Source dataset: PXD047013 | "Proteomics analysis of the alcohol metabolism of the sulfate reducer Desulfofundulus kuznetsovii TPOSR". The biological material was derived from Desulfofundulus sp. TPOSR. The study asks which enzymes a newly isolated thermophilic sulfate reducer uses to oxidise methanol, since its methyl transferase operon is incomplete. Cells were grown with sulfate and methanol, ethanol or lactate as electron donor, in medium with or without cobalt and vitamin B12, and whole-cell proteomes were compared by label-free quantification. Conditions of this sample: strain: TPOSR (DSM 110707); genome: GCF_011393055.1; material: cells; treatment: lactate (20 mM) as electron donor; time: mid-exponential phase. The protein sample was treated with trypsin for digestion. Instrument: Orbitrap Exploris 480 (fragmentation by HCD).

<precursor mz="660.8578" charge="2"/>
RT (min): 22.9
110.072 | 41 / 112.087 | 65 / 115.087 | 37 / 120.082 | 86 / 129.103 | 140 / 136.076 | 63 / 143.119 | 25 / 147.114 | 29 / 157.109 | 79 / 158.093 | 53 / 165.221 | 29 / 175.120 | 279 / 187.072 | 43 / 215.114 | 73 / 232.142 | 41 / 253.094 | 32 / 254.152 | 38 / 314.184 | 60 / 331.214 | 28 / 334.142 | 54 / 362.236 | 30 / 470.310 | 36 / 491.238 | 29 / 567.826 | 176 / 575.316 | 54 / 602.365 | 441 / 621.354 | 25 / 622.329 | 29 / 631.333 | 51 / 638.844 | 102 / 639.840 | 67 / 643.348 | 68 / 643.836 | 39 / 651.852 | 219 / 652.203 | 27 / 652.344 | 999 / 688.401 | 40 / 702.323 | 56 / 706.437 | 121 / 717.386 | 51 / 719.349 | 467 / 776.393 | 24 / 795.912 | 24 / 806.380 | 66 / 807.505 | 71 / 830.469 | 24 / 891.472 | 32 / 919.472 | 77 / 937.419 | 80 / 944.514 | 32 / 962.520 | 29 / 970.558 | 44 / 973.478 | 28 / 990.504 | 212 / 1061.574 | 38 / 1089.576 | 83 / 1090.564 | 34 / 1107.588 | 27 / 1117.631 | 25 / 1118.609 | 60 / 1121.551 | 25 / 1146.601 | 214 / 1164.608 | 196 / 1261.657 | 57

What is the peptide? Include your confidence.
RGYNIDSLAVGR 99%

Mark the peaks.
175.120 -> y1 +R; 232.142 -> y2 +G; 331.214 -> y3 +V; 602.365 -> y6 +SLA; 717.386 -> y7 +D; 830.469 -> y8 +I; 944.514 -> y9 +N; 1107.588 -> y10 +Y; 1164.608 -> y11 +G; 491.238 -> b4; 719.349 -> b6 +ID; 806.380 -> b7 +S; 919.472 -> b8 +L; 990.504 -> b9 +A; 1089.576 -> b10 +V; 1146.601 -> b11 +G; 157.109 -> y1-H2O; 158.093 -> y1-NH3; 215.114 -> y2-NH3; 314.184 -> y3-NH3; 1090.564 -> y10-NH3; 702.323 -> b6-NH3; 973.478 -> b9-NH3; 891.472 -> a8; 1061.574 -> a10; 651.852 -> p-H2O++; 652.344 -> p-NH3++; 112.087 -> R-NH3 immonium; 136.076 -> Y immonium

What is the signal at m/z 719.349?
Peak m/z 719.349 -> b6: the first 6 residues (RGYNID), charge 1+.

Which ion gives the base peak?
Identity of m/z 652.344: p-NH3++ - the whole peptide after loss of ammonia.